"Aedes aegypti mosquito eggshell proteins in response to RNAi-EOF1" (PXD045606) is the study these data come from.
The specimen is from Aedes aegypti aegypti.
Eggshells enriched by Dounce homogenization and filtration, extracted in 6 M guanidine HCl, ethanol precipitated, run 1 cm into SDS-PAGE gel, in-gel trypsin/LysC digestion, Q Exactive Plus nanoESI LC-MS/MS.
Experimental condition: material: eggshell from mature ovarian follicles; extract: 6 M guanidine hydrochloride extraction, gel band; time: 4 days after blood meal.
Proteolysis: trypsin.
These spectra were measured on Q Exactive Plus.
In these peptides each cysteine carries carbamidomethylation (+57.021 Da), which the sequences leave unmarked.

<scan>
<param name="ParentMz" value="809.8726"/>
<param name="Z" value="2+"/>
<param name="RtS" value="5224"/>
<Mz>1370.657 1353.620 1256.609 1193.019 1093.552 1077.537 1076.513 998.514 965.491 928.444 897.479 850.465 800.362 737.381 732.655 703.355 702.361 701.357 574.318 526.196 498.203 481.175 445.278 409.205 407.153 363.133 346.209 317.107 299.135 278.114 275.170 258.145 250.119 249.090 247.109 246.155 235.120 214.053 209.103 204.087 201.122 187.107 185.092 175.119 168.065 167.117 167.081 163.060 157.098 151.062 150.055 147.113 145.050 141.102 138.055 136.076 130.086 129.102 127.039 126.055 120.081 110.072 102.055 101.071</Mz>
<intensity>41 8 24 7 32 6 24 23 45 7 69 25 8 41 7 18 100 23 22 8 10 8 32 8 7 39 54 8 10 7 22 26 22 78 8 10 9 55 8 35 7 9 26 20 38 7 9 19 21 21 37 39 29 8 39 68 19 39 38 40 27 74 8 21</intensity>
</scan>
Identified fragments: y1 147.113, y2 275.170, y3 346.209, y4 445.278, y5 574.318, y6 737.381, y7 850.465, y8 965.491, y9 1093.552, y10 1256.609, y11 1370.657, b2 249.090, b3 363.133, b4 526.196, y1-H2O 129.102, y1-NH3 130.086, y2-NH3 258.145, y11-NH3 1353.620, b2-CH4SO 185.092, b3-CH4SO 299.135, a4 498.203, internal-YQD 407.153, immonium Q 101.071, immonium E 102.055, immonium Y 136.076
Best candidate: TM[Oxidation]NYQDIYEVAQK (99%)
Mods: oxidation on M2
Error: -2.4 ppm
Matched intensity: 45%
Neutral mass: 1617.731 Da
Stretches of unproven order: T1-M2